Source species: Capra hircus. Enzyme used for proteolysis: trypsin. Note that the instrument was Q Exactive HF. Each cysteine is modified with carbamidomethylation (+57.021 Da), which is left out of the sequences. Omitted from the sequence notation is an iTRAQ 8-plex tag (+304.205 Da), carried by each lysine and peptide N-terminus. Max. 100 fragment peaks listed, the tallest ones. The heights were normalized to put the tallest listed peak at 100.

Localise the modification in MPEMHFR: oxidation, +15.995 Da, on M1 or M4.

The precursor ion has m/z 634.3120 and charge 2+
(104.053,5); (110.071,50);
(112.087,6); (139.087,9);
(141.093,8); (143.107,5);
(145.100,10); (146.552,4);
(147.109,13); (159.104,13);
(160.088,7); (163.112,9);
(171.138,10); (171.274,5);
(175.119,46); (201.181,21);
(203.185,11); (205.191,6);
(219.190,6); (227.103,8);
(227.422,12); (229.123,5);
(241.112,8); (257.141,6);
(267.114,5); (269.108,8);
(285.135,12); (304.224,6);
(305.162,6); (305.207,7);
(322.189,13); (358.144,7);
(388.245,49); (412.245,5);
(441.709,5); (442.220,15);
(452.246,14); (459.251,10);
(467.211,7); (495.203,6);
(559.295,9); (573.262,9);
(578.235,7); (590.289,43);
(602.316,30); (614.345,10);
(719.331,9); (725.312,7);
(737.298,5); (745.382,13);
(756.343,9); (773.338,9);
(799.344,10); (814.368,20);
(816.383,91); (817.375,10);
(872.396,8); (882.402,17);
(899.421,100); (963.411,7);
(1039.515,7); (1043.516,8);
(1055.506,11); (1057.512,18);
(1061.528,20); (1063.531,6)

The modified site is M1, giving M(+15.99)PEMHFR. When tested against b1 at 452.246, y4 at 590.289 and y6 at 816.383, the placement at M1 holds and the placement at M4 does not.

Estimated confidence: confident, 99%
Peak identities:
175.12  y1
322.19  y2
459.25  y3
590.29  y4
719.33  y5
816.38  y6
452.25  b1
305.16  y2-NH3
442.22  y3-NH3
573.26  y4-NH3
614.35  b3-CH4SO
745.38  b4-CH4SO
602.32  precursor-CH4SO^2
358.14  internal PEM
495.20  internal PEMH
104.05  Imm-M
110.07  Imm-H
112.09  Imm-R-NH3